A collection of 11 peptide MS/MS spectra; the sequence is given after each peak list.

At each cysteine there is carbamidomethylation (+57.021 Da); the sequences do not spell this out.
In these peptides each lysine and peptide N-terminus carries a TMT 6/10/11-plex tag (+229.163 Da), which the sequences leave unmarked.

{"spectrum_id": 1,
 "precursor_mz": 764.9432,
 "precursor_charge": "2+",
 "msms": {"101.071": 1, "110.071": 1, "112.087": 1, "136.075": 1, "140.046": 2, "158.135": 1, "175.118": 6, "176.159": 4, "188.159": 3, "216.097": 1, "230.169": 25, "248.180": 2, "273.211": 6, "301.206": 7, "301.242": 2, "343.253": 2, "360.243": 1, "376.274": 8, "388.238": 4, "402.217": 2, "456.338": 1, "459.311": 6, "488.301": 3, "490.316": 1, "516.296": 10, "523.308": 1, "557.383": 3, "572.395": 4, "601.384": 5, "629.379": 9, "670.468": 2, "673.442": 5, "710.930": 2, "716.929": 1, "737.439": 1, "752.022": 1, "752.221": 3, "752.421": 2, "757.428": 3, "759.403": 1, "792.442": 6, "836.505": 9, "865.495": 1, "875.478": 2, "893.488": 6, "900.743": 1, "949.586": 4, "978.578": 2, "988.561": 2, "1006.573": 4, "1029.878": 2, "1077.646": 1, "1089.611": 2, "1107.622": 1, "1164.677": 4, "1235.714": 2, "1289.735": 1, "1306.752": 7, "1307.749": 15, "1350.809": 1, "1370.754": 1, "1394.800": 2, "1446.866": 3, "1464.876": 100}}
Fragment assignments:
  101.071 imm Q
  136.075 imm Y
  230.169 tag ion
  273.211 a_1
  301.206 b_1
  360.243 a_2
  376.274 y_1
  388.238 b_2
  459.311 y_2-CH4SO
  488.301 a_3
  516.296 b_3
  523.308 y_2
  572.395 y_3-CH4SO
  601.384 a_4
  629.379 b_4
  673.442 y_4-CH4SO
  737.439 y_4
  792.442 b_5
  836.505 y_5-CH4SO
  865.495 a_6
  875.478 b_6-H2O
  893.488 b_6
  949.586 y_6-CH4SO
  978.578 a_7
  988.561 b_7-H2O
  1006.573 b_7
  1077.646 y_7-CH4SO
  1089.611 b_8-CH4SO
  1164.677 y_8-CH4SO
Plausible peptides:
1. ASQIYTLM[Oxidation]K (prob. 99%)

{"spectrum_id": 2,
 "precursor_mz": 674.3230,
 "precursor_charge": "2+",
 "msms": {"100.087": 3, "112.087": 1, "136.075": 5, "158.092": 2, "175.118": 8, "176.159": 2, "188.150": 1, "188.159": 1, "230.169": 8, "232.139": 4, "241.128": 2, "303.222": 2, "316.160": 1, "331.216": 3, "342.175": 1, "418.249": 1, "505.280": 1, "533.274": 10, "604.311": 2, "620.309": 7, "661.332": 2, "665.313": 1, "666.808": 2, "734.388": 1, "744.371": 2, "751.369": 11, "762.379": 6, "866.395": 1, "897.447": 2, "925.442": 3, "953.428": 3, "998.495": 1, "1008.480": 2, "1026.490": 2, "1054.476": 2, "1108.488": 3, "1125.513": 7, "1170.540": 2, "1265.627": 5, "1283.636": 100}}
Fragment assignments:
  112.087 imm R-NH3
  136.075 imm Y
  158.092 y_1-NH3
  175.118 y_1
  230.169 tag ion
  303.222 a_1
  331.216 b_1
  418.249 b_2
  505.280 a_3
  533.274 b_3
  604.311 b_4
  661.332 b_5
  665.313 prec-H2O(2+)
  734.388 a_6
  744.371 b_6-H2O
  751.369 y_7-CH4SO
  762.379 b_6
  866.395 y_8-CH4SO
  897.447 a_7
  925.442 b_7
  953.428 y_9-CH4SO
  998.495 a_8
  1008.480 b_8-H2O
  1026.490 b_8
Plausible peptides:
1. TSDAGTYTM[Oxidation]R (prob. 99%)

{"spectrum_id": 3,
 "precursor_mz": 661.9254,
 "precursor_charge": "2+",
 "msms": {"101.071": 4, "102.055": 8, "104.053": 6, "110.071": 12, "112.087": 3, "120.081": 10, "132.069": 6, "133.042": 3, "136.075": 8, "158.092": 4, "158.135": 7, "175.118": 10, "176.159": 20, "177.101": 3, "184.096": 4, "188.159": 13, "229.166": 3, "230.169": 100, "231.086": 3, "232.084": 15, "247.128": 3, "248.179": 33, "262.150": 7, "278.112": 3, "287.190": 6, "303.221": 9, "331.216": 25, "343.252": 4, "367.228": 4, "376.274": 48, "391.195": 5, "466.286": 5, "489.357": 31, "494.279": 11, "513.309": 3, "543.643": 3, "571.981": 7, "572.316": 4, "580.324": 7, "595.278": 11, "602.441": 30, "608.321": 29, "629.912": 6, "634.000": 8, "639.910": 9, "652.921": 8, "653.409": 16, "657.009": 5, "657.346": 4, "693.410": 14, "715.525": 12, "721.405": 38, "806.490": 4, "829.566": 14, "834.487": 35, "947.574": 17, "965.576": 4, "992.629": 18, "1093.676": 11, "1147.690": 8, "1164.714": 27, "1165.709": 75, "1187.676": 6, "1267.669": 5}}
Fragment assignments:
  136.075 imm Y
  230.169 tag ion
  278.112 internal-YN
  303.221 a_1
  331.216 b_1
  376.274 y_1
  391.195 internal-YNI
  466.286 a_2
  489.357 y_2
  494.279 b_2
  580.324 a_3
  602.441 y_3
  608.321 b_3
  652.921 prec-H2O(2+)
  653.409 prec-NH3(2+)
  693.410 a_4
  715.525 y_4
  721.405 b_4
  806.490 a_5
  829.566 y_5
  834.487 b_5
  947.574 b_6
  992.629 y_6
Plausible peptides:
1. TYNIILK (prob. 99%)

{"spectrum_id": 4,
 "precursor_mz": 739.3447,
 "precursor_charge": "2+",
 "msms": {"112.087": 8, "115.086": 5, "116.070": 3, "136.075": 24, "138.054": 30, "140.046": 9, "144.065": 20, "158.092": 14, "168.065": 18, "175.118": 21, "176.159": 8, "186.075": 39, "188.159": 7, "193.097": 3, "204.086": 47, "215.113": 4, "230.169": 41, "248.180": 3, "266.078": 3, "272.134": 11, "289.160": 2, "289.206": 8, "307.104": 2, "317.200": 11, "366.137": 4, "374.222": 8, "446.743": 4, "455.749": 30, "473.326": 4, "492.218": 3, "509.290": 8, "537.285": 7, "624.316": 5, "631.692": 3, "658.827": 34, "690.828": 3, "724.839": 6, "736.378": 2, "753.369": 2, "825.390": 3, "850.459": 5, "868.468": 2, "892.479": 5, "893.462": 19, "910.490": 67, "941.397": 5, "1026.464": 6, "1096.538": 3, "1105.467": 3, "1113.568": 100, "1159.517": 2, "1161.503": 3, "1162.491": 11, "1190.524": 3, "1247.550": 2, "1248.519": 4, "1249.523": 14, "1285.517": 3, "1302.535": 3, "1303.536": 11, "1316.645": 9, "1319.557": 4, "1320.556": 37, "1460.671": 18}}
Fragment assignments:
  112.087 imm R-NH3
  136.075 imm Y
  158.092 y_1-NH3
  175.118 y_1
  215.113 y_2-NH3
  230.169 tag ion
  272.134 y_3-NH3
  289.160 y_3
  289.206 a_1
  317.200 b_1
  374.222 b_2
  492.218 y_5-NH3
  509.290 a_3
  537.285 b_3
  624.316 b_4
  825.390 b_6
  941.397 y_10
  1026.464 b_9
Plausible peptides:
1. SGYSNSGSGYGGR (prob. 99%)

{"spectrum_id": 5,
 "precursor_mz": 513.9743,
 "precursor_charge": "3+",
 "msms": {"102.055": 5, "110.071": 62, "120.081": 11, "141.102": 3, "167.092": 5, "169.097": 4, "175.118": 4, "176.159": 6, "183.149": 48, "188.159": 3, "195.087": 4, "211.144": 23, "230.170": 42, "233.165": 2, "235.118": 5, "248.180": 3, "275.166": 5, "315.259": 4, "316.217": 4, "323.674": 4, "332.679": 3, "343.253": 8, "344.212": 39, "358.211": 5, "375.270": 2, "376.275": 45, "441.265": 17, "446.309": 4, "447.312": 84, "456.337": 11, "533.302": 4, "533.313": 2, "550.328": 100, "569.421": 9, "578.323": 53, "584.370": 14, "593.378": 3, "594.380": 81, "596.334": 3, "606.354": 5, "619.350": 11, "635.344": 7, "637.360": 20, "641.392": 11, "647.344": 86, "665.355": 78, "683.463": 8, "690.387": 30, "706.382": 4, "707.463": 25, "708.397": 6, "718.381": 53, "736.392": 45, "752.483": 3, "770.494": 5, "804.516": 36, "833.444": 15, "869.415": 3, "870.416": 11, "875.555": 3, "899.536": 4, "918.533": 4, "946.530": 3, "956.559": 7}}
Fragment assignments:
  110.071 imm H
  120.081 imm F
  141.102 internal-AP-CO
  169.097 internal-AP
  183.149 internal-PL-CO
  211.144 internal-PL
  230.170 tag ion
  235.118 internal-PH
  316.217 a_1
  344.212 b_1
  358.211 internal-PLF
  376.275 y_1
  441.265 b_2
  447.312 y_2
  550.328 y_8(2+)
  578.323 b_3
  594.380 y_3
  637.360 a_4
  647.344 b_4-H2O
  665.355 b_4
  707.463 y_4
  708.397 a_5
  718.381 b_5-H2O
  736.392 b_5
  804.516 y_5
  833.444 b_6
  875.555 y_6
  918.533 a_7
  946.530 b_7
Plausible peptides:
1. NPHSAPLFAK (prob. 99%)

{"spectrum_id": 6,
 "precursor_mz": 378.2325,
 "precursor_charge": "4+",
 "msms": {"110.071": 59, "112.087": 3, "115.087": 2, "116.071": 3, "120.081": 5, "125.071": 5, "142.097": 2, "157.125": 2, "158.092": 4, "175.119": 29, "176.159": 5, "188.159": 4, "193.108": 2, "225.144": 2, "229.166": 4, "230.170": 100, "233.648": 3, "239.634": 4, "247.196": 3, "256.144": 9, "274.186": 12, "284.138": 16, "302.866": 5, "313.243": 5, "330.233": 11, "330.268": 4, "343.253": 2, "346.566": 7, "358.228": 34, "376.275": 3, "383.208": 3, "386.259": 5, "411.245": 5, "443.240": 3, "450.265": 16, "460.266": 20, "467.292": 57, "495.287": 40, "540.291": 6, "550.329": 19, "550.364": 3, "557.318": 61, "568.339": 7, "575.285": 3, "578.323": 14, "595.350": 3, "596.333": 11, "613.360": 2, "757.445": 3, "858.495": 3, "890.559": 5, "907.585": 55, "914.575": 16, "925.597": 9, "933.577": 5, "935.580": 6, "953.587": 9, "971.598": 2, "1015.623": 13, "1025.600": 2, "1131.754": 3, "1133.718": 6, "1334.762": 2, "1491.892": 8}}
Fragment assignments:
  110.071 imm H
  112.087 imm R-NH3
  158.092 y_1-NH3
  175.119 y_1
  230.170 tag ion
  239.634 b_2-NH3(2+)
  256.144 internal-PW-CO
  274.186 y_2
  284.138 internal-PW
  330.233 a_1
  358.228 b_1
  383.208 internal-PWV
  443.240 y_3-NH3
  460.266 y_3
  467.292 a_2
  495.287 b_2
  540.291 y_4-NH3
  557.318 y_4
  568.339 a_3
  578.323 b_3-H2O
  596.333 b_3
  914.575 y_5
  925.597 a_4
  935.580 b_4-H2O
  953.587 b_4
  1015.623 y_6
Plausible peptides:
1. QHTKPWVR (prob. 99%)

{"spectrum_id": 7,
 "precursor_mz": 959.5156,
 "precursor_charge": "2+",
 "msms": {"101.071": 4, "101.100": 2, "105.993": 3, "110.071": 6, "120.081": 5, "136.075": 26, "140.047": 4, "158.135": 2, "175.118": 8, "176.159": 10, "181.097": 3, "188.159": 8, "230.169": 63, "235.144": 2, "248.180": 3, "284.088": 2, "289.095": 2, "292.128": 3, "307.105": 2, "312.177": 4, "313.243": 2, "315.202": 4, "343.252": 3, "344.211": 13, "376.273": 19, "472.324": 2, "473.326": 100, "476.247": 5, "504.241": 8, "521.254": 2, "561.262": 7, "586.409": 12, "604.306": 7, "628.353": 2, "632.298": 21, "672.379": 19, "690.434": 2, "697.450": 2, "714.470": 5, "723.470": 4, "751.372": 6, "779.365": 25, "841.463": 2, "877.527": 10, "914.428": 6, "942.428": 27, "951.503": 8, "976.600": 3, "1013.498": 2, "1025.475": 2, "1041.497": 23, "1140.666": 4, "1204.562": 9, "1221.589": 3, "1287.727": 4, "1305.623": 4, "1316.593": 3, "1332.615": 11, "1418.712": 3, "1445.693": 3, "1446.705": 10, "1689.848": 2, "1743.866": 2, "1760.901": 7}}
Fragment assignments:
  101.071 imm Q
  120.081 imm F
  136.075 imm Y
  230.169 tag ion
  289.095 internal-CGA
  292.128 internal-YQ
  344.211 b_1
  376.273 y_1
  473.326 y_2
  476.247 a_2
  504.241 b_2
  561.262 b_3
  586.409 y_3
  604.306 a_4
  632.298 b_4
  714.470 y_4
  751.372 a_5
  779.365 b_5
  877.527 y_5
  914.428 a_6
  942.428 b_6
  976.600 y_6
  1013.498 a_7
  1041.497 b_7
  1204.562 b_8
  1332.615 b_9
  1445.693 b_10
Plausible peptides:
1. NCGAFYVYQLPK (prob. 99%)

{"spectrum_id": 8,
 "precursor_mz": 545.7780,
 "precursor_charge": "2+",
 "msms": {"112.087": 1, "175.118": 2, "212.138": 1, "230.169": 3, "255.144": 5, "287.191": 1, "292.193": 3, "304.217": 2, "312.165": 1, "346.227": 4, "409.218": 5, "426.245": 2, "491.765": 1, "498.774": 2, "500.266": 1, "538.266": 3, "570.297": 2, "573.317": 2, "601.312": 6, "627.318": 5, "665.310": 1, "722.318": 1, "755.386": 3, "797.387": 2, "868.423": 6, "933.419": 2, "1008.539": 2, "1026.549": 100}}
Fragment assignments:
  112.087 imm R-NH3
  175.118 y_1
  230.169 tag ion
  255.144 y_2-NH3
  287.191 b_1
  312.165 y_3-NH3
  346.227 a_2
  409.218 y_4-NH3
  426.245 y_4
  570.297 y_6
  601.312 b_5-CH4SO
  665.310 b_5
  755.386 b_7-CH4SO
Plausible peptides:
1. GSM[Oxidation]GSPGPR (prob. 90%)

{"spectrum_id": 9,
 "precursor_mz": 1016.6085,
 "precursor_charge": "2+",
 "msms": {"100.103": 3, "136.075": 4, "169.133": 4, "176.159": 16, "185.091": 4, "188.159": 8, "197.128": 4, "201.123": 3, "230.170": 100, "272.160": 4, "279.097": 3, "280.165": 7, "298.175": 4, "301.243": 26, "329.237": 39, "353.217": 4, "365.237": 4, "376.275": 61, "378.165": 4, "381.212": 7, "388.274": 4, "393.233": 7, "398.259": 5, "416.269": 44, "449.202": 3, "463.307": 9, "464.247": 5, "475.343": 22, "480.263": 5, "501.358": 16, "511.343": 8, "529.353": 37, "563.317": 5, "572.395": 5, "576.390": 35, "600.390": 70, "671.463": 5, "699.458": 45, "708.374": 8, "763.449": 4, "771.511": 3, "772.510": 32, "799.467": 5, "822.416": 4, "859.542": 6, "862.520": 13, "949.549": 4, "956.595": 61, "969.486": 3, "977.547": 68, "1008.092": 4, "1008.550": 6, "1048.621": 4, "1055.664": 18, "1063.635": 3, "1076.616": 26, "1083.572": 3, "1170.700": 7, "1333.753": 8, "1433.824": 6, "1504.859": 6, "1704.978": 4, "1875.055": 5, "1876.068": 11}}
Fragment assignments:
  136.075 imm Y
  169.133 internal-VP-CO
  185.091 internal-PS
  197.128 internal-VP
  201.123 internal-SI
  230.170 tag ion
  272.160 internal-SIA
  279.097 internal-YD
  280.165 internal-PVT-H2O
  298.175 internal-PVT
  301.243 a_1
  329.237 b_1
  376.275 y_1
  378.165 internal-VYD
  381.212 internal-VPSP
  388.274 a_2
  398.259 b_2-H2O
  416.269 b_2
  449.202 internal-AVYD
  475.343 y_2
  501.358 a_3
  511.343 b_3-H2O
  529.353 b_3
  572.395 a_4
  576.390 y_3
  600.390 b_4
  671.463 a_5
  699.458 b_5
  772.510 y_5
  859.542 y_6
  862.520 b_6
  949.549 a_7
  956.595 y_7
  977.547 b_7
  1008.092 prec-NH3(2+)
  1048.621 a_8
  1055.664 y_8
  1076.616 b_8
  1170.700 y_9
  1333.753 y_10
Plausible peptides:
1. VSIAVYDVPSPVTVK (prob. 99%)

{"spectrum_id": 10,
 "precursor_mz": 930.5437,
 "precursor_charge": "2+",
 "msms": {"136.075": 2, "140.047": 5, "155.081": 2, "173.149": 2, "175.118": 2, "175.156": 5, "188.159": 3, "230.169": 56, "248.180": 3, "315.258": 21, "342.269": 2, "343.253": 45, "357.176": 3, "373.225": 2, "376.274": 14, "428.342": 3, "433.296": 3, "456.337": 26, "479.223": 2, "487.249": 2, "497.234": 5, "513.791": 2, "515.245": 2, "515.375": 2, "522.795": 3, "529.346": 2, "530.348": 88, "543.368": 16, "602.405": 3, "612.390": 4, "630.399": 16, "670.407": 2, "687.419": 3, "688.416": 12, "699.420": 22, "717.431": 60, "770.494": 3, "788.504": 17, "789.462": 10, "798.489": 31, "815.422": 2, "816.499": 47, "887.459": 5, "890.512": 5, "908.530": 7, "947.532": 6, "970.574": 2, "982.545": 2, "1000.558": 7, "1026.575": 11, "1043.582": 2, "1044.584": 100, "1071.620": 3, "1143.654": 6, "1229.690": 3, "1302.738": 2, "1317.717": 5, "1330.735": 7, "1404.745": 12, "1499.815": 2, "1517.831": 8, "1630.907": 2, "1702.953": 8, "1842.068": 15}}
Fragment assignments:
  155.081 internal-PG
  230.169 tag ion
  315.258 a_1
  343.253 b_1
  357.176 internal-PGTT
  376.274 y_1
  428.342 a_2
  433.296 y_2
  456.337 b_2
  513.791 y_9-H2O(2+)
  515.245 internal-PGTTGT
  515.375 a_3
  522.795 y_9(2+)
  530.348 y_3
  543.368 b_3
  602.405 a_4
  612.390 b_4-H2O
  630.399 b_4
  670.407 y_5-H2O
  688.416 y_5
  699.420 b_5-H2O
  717.431 b_5
  788.504 a_6
  789.462 y_6
  798.489 b_6-H2O
  816.499 b_6
  890.512 y_7
  947.532 y_8
  970.574 b_8
  1026.575 y_9-H2O
  1044.584 y_9
  1071.620 b_9
  1143.654 y_10
  1229.690 b_11
  1302.738 a_12
  1317.717 y_12
  1330.735 b_12
  1404.745 y_13
  1499.815 y_14-H2O
  1517.831 y_14
Plausible peptides:
1. IISSSVPGTTGTPGK (prob. 99%)

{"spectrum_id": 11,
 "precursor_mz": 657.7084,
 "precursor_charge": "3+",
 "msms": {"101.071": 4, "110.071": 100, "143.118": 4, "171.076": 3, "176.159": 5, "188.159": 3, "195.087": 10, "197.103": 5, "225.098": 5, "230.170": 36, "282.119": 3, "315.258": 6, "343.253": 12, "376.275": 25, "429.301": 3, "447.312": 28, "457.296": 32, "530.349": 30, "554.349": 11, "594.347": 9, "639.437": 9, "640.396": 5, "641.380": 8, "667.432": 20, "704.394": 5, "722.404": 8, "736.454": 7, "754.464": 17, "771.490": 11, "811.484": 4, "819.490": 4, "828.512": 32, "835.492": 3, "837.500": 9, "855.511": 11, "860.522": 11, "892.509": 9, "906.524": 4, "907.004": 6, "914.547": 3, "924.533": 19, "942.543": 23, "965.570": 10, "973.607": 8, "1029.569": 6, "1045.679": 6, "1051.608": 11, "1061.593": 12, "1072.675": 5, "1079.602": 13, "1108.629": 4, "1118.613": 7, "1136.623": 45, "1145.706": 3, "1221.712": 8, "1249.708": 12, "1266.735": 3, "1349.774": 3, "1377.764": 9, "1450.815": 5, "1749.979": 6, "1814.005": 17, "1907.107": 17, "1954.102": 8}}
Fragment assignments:
  101.071 imm Q
  110.071 imm H
  195.087 internal-HG
  197.103 internal-SH-CO
  225.098 internal-SH
  230.170 tag ion
  282.119 internal-SHG
  315.258 a_1
  343.253 b_1
  376.275 y_1
  429.301 a_2
  447.312 y_2
  457.296 b_2
  530.349 y_3-CH4SO
  554.349 b_3
  594.347 y_3
  639.437 a_4
  667.432 b_4
  704.394 y_4-H2O
  722.404 y_4
  736.454 b_5-H2O
  754.464 b_5
  771.490 y_5-CH4SO
  828.512 y_6-CH4SO
  835.492 y_5
  837.500 b_6-H2O
  855.511 b_6
  892.509 y_6
  914.547 a_7
  924.533 b_7-H2O
  942.543 b_7
  965.570 y_7-CH4SO
  1029.569 y_7
  1051.608 a_8
  1061.593 b_8-H2O
  1079.602 b_8
  1108.629 a_9
  1118.613 b_9-H2O
  1136.623 b_9
  1221.712 a_10
  1249.708 b_10
  1349.774 a_11
  1377.764 b_11
  1450.815 y_12-CH4SO
Plausible peptides:
1. LNPLSTSHGLQM[Oxidation]AK (prob. 99%)

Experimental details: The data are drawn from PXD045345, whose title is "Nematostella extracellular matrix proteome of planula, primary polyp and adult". The sample was prepared from Nematostella vectensis. Enzyme used for proteolysis: trypsin. MS used: Q Exactive.